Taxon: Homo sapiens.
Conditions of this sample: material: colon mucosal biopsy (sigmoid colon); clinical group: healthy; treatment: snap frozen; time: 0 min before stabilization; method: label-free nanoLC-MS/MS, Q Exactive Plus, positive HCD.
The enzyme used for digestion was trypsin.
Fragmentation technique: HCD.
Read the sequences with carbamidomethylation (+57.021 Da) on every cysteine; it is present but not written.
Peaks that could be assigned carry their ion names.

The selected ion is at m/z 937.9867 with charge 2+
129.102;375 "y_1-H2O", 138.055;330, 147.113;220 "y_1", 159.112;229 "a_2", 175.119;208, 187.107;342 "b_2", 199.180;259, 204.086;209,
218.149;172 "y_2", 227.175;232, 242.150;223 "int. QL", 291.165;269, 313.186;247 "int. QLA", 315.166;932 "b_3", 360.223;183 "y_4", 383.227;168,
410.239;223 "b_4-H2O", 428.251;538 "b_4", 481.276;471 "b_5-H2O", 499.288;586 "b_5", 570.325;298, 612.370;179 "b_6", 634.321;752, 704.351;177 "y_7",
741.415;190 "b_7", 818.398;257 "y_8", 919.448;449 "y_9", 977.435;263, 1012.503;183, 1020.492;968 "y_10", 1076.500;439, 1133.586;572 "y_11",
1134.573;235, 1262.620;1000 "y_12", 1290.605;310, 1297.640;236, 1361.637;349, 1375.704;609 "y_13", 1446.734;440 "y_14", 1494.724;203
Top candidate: SVQLAIEITTNSQEAAAK selected as M+1 0.90
Explained intensity: 66%; Bond coverage: 13 of 17; Protein's organism: Homo sapiens; Neutral mass: 1873.959 Da (M+1 peak); Stretches of unproven order: S1-V2, S12-E14